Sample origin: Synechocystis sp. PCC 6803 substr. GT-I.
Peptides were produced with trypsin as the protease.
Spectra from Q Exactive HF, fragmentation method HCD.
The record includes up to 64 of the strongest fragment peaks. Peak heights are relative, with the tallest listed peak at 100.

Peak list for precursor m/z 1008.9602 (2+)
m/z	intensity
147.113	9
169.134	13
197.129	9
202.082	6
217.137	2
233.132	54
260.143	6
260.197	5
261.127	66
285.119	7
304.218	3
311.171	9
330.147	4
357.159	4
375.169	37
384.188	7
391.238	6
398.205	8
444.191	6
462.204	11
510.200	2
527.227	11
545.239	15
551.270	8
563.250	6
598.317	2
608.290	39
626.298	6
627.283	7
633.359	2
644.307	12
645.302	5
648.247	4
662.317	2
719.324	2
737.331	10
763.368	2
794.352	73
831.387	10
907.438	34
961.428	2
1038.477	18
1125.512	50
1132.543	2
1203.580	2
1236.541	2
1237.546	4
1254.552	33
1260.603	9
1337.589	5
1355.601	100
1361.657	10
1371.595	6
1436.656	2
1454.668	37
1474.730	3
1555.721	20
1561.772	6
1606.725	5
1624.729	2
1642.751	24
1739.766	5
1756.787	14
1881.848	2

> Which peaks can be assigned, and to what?
147.113 is y1 +K; 260.197 is y2 +I; 391.238 is y3 +M; 551.270 is y4 +C[Carbamidomethyl]; 608.290 is y5 +G; 737.331 is y6 +E; 794.352 is y7 +G; 907.438 is y8 +I; 1038.477 is y9 +M; 1125.512 is y10 +S; 1254.552 is y11 +E; 1355.601 is y12 +T; 1454.668 is y13 +V; 1555.721 is y14 +T; 1642.751 is y15 +S; 1756.787 is y16 +N; 261.127 is b2 +M[Oxidation]L; 375.169 is b3 +N; 462.204 is b4 +S; 563.250 is b5 +T; 662.317 is b6 +V; 763.368 is b7 +T; 719.324 is y6-H2O; 1236.541 is y11-H2O; 1337.589 is y12-H2O; 1436.656 is y13-H2O; 1624.729 is y15-H2O; 1739.766 is y16-NH3; 197.129 is b2-CH4SO; 311.171 is b3-CH4SO; 357.159 is b3-H2O; 398.205 is b4-CH4SO; 444.191 is b4-H2O; 545.239 is b5-H2O; 598.317 is b6-CH4SO; 644.307 is b6-H2O; 961.428 is b9-H2O; 233.132 is a2; 202.082 is int. NS

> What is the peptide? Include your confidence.
M[Oxidation]LNSTVTESMIGEGC[Carbamidomethyl]MIK (0.99)

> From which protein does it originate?
Glucose-1-phosphate adenylyltransferase (glgC, P52415), residues 311 to 328.

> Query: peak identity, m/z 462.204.
The signal at m/z 462.204 corresponds to b4, namely the first 4 residues (MLNS), charge 1+.